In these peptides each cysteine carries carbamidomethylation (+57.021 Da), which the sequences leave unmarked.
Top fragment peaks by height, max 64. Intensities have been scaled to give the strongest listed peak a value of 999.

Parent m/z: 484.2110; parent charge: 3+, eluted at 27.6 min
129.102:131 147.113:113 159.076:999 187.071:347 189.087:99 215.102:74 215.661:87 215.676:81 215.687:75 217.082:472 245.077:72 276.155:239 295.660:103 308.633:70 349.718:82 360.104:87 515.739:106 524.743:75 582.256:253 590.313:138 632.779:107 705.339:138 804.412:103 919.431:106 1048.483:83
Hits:
* DATDEDVDGKEEK (confidence 0.99)
PTMs: none | Theoretical neutral mass: 1449.6107 Da | Mass error: +0.3 ppm | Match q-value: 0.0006 | Protein match: Uncharacterized protein (AWC38_SpisGene18496, A0A2B4RLP9) | Protein's organism: Stylophora pistillata | Order taken from the database: D1-A2, G9-E11
Peaks accounted for: y1 147.113; y2 276.155; y5 590.313; y5²⁺ 295.660; y6 705.339; y7 804.412; y8 919.431; y9 1048.483; y9²⁺ 524.743; y10²⁺ 582.256; y11²⁺ 632.779; b2 187.071; y1-H2O 129.102; y9-H2O²⁺ 515.739; a2 159.076; internal TD-CO 189.087; internal DV 215.102; internal TD 217.082; internal DE 245.077; internal DED 360.104

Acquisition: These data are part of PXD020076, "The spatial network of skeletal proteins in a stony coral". The sample originates from Stylophora pistillata. The study maps spatial protein–protein interactions among the organic matrix proteins embedded in the skeleton of the stony coral Stylophora pistillata. Cleaned, powdered skeleton was chemically cross-linked with BS3, then decalcified in EDTA, giving EDTA-soluble and EDTA-insoluble protein fractions. Cross-linked peptides were identified by tandem mass spectrometry to build interaction networks. The sample: material: skeleton (cleaned skeletal powder); treatment: BS3 cross-linking; extract: EDTA-soluble skeletal organic matrix. Protein digestion was performed with trypsin. Instrument used: Q Exactive HF.